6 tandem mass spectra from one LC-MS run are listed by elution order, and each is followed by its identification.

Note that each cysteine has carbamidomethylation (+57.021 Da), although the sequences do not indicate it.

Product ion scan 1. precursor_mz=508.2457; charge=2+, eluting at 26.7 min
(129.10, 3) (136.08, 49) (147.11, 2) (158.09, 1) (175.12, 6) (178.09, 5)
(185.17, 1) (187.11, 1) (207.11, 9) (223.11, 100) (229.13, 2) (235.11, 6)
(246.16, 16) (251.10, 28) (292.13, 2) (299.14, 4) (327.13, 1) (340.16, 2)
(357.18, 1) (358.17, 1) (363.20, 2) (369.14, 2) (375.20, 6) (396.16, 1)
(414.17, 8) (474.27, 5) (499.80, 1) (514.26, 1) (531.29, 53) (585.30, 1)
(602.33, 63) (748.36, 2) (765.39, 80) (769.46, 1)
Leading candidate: SYYAGVEAR (99%)
Residues the ladder does not order: S1-Y2
Fragment annotation: 175.12 = y1 | 246.16 = y2 | 375.20 = y3 | 474.27 = y4 | 531.29 = y5 | 602.33 = y6 | 765.39 = y7 | 251.10 = b2 | 414.17 = b3 | 158.09 = y1-NH3 | 229.13 = y2-NH3 | 358.17 = y3-NH3 | 514.26 = y5-NH3 | 585.30 = y6-NH3 | 748.36 = y7-NH3 | 396.16 = b3-H2O | 223.11 = a2 | 207.11 = internal YA-CO | 235.11 = internal YA | 292.13 = internal YAG | 299.14 = internal YY-CO | 327.13 = internal YY | 357.18 = internal AGVE | 136.08 = imm. Y

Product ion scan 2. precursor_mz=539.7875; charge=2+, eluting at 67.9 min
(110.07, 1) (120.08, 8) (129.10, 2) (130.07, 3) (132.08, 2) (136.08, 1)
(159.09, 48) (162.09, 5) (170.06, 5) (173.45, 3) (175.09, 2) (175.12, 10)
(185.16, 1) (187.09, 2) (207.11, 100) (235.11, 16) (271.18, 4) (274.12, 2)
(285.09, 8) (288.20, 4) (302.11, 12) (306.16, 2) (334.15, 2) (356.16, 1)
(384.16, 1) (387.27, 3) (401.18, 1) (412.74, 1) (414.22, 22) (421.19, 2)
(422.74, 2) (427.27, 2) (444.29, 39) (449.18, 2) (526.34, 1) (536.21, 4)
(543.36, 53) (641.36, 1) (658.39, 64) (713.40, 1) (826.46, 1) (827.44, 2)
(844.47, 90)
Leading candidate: SFWDVGVLR (99%)
Residues the ladder does not order: S1-F2
Fragment annotation: 175.12 = y1 | 288.20 = y2 | 387.27 = y3 | 444.29 = y4 | 543.36 = y5 | 658.39 = y6 | 844.47 = y7 | 422.74 = y7(2+) | 235.11 = b2 | 421.19 = b3 | 536.21 = b4 | 271.18 = y2-NH3 | 427.27 = y4-NH3 | 526.34 = y5-NH3 | 641.36 = y6-NH3 | 826.46 = y7-H2O | 827.44 = y7-NH3 | 414.22 = y7-NH3(2+) | 207.11 = a2 | 274.12 = internal WD-CO | 302.11 = internal WD | 306.16 = internal FW-CO | 334.15 = internal FW | 401.18 = internal WDV | 449.18 = internal FWD | 120.08 = imm. F | 159.09 = imm. W

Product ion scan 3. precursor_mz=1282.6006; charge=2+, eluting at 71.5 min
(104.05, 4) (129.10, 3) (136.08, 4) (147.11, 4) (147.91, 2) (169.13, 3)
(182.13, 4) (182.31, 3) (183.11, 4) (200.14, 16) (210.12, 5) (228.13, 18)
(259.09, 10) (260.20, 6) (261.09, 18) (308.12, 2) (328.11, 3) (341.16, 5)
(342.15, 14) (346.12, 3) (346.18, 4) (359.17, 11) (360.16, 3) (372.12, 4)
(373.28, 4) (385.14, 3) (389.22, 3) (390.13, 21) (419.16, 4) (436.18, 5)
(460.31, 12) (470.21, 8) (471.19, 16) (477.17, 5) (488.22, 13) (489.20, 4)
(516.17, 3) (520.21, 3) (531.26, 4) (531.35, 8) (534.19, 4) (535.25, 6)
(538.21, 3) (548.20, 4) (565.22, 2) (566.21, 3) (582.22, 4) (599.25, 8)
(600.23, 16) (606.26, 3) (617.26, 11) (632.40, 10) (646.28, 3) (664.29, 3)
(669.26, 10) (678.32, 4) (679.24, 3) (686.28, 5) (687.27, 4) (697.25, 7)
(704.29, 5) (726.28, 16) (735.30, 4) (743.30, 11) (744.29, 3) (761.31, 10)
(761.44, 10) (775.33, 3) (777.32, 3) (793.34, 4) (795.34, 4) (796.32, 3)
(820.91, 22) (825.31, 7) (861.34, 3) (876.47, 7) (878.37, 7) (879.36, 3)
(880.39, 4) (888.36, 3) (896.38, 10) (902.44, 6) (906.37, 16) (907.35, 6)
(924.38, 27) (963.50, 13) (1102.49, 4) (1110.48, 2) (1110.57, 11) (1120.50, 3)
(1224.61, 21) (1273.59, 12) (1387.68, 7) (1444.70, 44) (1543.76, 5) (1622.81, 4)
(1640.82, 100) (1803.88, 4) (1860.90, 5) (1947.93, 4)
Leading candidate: QVMEESGYPVGYNFSDETASLLK (99%)
Residues the ladder does not order: Q1-V2
Fragment annotation: 147.11 = y1 | 260.20 = y2 | 373.28 = y3 | 460.31 = y4 | 531.35 = y5 | 632.40 = y6 | 761.44 = y7 | 876.47 = y8 | 963.50 = y9 | 1110.57 = y10 | 1224.61 = y11 | 1387.68 = y12 | 1444.70 = y13 | 1543.76 = y14 | 1640.82 = y15 | 820.91 = y15(2+) | 1803.88 = y16 | 902.44 = y16(2+) | 1860.90 = y17 | 1947.93 = y18 | 228.13 = b2 | 359.17 = b3 | 488.22 = b4 | 617.26 = b5 | 704.29 = b6 | 761.31 = b7 | 924.38 = b8 | 1120.50 = b10 | 129.10 = y1-H2O | 1622.81 = y15-H2O | 210.12 = b2-H2O | 341.16 = b3-H2O | 342.15 = b3-NH3 | 470.21 = b4-H2O | 471.19 = b4-NH3 | 599.25 = b5-H2O | 600.23 = b5-NH3 | 686.28 = b6-H2O | 687.27 = b6-NH3 | 743.30 = b7-H2O | 744.29 = b7-NH3 | 906.37 = b8-H2O | 907.35 = b8-NH3 | 1102.49 = b10-H2O | 200.14 = a2 | 896.38 = a8 | 1273.59 = prec-H2O(2+) | 259.09 = internal EE | 261.09 = internal ME | 308.12 = internal SGY | 328.11 = internal EES-H2O | 346.12 = internal EES | 360.16 = internal VME | 372.12 = internal MEE-H2O | 390.13 = internal MEE | 477.17 = internal MEES | 489.20 = internal VMEE | 531.26 = internal PVGYN | 678.32 = internal PVGYNF | 104.05 = imm. M | 136.08 = imm. Y

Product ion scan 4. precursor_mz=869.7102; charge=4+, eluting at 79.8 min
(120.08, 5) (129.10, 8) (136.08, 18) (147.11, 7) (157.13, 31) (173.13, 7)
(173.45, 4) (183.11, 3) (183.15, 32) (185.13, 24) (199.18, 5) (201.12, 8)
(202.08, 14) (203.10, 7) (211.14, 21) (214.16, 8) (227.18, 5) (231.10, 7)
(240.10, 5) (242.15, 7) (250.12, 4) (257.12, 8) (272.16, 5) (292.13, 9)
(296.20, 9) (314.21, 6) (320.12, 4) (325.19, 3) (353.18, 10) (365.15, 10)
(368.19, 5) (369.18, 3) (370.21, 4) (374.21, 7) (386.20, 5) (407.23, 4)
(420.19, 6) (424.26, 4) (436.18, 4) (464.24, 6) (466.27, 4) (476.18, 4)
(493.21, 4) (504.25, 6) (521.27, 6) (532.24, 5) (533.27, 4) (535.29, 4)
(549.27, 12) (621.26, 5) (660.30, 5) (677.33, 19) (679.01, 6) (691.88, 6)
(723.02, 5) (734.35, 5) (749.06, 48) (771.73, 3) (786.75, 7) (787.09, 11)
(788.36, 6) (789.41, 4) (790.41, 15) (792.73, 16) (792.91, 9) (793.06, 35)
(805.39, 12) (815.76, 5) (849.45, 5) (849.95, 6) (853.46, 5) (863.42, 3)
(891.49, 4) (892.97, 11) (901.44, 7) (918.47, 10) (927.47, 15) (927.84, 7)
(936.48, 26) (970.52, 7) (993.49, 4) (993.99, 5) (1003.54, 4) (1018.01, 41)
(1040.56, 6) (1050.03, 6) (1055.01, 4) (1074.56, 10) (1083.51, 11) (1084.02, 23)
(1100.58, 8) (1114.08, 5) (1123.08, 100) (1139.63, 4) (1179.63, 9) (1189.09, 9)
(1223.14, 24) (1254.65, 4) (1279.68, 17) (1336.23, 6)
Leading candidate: ALSNYQQILSLPIYSSLSDKDVLHICEQIK (99%)
Residues the ladder does not order: A1-L2, S18-D19, I25-I29
Fragment annotation: 147.11 = y1 | 790.41 = y6 | 927.47 = y7 | 464.24 = y7(2+) | 1040.56 = y8 | 1139.63 = y9 | 1254.65 = y10 | 691.88 = y11(2+) | 792.91 = y13(2+) | 849.45 = y14(2+) | 892.97 = y15(2+) | 936.48 = y16(2+) | 1018.01 = y17(2+) | 679.01 = y17(3+) | 1074.56 = y18(2+) | 1123.08 = y19(2+) | 749.06 = y19(3+) | 1179.63 = y20(2+) | 786.75 = y20(3+) | 1223.14 = y21(2+) | 815.76 = y21(3+) | 1279.68 = y22(2+) | 853.46 = y22(3+) | 1336.23 = y23(2+) | 185.13 = b2 | 272.16 = b3 | 386.20 = b4 | 549.27 = b5 | 677.33 = b6 | 805.39 = b7 | 918.47 = b8 | 129.10 = y1-H2O | 1114.08 = y19-H2O(2+) | 368.19 = b4-H2O | 369.18 = b4-NH3 | 532.24 = b5-NH3 | 660.30 = b6-NH3 | 788.36 = b7-NH3 | 901.44 = b8-NH3 | 1100.58 = b10-H2O | 157.13 = a2 | 521.27 = a5 | 173.13 = internal LS-CO | 183.11 = internal LS-H2O | 183.15 = internal LP-CO | 199.18 = internal IL-CO | 201.12 = internal LS | 202.08 = internal SN | 211.14 = internal LP | 214.16 = internal QI-CO | 227.18 = internal IL | 242.15 = internal QI | 257.12 = internal QQ | 292.13 = internal YQ | 296.20 = internal ILS-H2O | 314.21 = internal ILS | 365.15 = internal SNY | 370.21 = internal QQI | 374.21 = internal PIY | 420.19 = internal YQQ | 493.21 = internal SNYQ | 533.27 = internal YQQI | 136.08 = imm. Y | 787.09 = y20(3+) 13C | 849.95 = y14(2+) 13C

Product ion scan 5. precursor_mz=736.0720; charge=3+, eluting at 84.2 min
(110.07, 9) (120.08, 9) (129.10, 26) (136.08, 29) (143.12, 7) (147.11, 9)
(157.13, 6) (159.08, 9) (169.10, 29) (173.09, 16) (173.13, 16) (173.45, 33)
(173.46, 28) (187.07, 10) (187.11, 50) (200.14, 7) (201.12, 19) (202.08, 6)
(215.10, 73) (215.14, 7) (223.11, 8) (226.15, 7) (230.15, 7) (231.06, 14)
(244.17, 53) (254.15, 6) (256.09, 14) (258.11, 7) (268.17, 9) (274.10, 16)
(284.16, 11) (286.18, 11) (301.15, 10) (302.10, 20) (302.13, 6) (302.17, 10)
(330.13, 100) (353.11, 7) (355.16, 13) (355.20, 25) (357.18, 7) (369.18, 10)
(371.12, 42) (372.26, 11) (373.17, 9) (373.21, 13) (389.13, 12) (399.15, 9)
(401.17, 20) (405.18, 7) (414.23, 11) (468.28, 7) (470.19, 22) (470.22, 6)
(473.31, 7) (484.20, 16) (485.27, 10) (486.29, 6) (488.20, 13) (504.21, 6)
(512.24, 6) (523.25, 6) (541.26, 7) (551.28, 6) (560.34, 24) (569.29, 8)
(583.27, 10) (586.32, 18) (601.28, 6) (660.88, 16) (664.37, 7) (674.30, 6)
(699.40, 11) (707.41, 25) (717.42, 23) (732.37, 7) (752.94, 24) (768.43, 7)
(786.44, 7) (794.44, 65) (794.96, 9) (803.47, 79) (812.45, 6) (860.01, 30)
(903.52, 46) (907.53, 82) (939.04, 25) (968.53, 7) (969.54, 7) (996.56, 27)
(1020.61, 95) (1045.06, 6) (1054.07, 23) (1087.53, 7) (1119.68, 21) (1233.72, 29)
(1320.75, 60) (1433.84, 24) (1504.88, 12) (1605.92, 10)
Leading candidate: VDDASITALSNVILSFSTKPK (99%)
Residues the ladder does not order: none
Fragment annotation: 147.11 = y1 | 244.17 = y2 | 372.26 = y3 | 473.31 = y4 | 560.34 = y5 | 707.41 = y6 | 794.44 = y7 | 907.53 = y8 | 1020.61 = y9 | 1119.68 = y10 | 1233.72 = y11 | 1320.75 = y12 | 660.88 = y12(2+) | 1433.84 = y13 | 717.42 = y13(2+) | 1504.88 = y14 | 752.94 = y14(2+) | 1605.92 = y15 | 803.47 = y15(2+) | 860.01 = y16(2+) | 903.52 = y17(2+) | 939.04 = y18(2+) | 996.56 = y19(2+) | 1054.07 = y20(2+) | 215.10 = b2 | 330.13 = b3 | 401.17 = b4 | 488.20 = b5 | 601.28 = b6 | 1087.53 = b11 | 129.10 = y1-H2O | 226.15 = y2-H2O | 794.96 = y15-NH3(2+) | 1045.06 = y20-H2O(2+) | 470.19 = b5-H2O | 583.27 = b6-H2O | 187.11 = a2 | 302.13 = a3 | 373.17 = a4 | 159.08 = internal AS | 173.09 = internal TA | 173.13 = internal SI-CO | 187.07 = internal DA | 201.12 = internal SI | 202.08 = internal SN | 215.14 = internal IT | 230.15 = internal TK | 231.06 = internal DD | 256.09 = internal DAS-H2O | 268.17 = internal ITA-H2O | 274.10 = internal DAS | 284.16 = internal SIT-H2O | 286.18 = internal ITA | 301.15 = internal SNV | 302.10 = internal DDA | 302.17 = internal SIT | 373.21 = internal ASIT | 389.13 = internal DDAS | 414.23 = internal LSNV | 120.08 = imm. F

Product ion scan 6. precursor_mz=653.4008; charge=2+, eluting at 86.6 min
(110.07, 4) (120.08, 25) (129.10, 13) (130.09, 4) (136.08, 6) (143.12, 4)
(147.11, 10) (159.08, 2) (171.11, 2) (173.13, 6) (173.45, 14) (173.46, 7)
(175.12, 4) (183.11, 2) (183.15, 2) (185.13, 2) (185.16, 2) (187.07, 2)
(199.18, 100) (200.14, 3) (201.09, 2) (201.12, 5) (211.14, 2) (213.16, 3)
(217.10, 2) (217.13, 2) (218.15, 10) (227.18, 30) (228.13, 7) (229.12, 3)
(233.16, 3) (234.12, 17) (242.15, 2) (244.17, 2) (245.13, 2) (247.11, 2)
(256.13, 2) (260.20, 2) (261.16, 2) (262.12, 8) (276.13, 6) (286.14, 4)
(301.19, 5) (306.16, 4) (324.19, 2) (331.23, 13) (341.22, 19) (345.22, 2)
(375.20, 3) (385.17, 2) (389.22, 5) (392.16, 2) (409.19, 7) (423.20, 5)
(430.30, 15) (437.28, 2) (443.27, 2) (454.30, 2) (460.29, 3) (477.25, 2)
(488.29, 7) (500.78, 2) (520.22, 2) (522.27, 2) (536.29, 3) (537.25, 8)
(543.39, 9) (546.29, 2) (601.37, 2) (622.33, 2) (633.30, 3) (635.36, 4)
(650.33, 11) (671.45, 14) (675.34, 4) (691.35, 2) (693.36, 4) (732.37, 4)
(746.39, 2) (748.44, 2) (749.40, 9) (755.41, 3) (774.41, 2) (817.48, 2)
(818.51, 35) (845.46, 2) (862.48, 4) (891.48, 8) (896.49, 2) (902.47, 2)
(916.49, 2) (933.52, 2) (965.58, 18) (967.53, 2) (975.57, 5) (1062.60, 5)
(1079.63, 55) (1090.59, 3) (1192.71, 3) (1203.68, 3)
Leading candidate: LINFFQIVLAK (99%)
Residues the ladder does not order: none
Fragment annotation: 147.11 = y1 | 218.15 = y2 | 331.23 = y3 | 430.30 = y4 | 543.39 = y5 | 671.45 = y6 | 818.51 = y7 | 965.58 = y8 | 1079.63 = y9 | 1192.71 = y10 | 227.18 = b2 | 341.22 = b3 | 488.29 = b4 | 635.36 = b5 | 975.57 = b8 | 129.10 = y1-H2O | 130.09 = y1-NH3 | 200.14 = y2-H2O | 201.12 = y2-NH3 | 1062.60 = y9-NH3 | 324.19 = b3-NH3 | 746.39 = b6-NH3 | 199.18 = a2 | 460.29 = a4 | 185.13 = internal LA | 185.16 = internal IV-CO | 213.16 = internal IV | 228.13 = internal IN | 234.12 = internal NF-CO | 242.15 = internal QI | 262.12 = internal NF | 276.13 = internal FQ | 375.20 = internal INF | 389.22 = internal FQI | 409.19 = internal NFF | 423.20 = internal FFQ | 454.30 = internal QIVL | 522.27 = internal INFF | 536.29 = internal FFQI | 537.25 = internal NFFQ | 120.08 = imm. F

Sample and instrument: Species in the dataset: Sulfurospirillum multivorans and Sulfurospirillum cavolei NBRC 109482. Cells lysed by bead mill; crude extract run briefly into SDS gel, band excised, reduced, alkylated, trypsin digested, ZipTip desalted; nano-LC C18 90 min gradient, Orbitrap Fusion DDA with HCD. Recorded for this sample: material: cells; extract: crude extract, short SDS gel cleanup. Digestion protease: trypsin. Spectra from Orbitrap Fusion, fragmentation method HCD.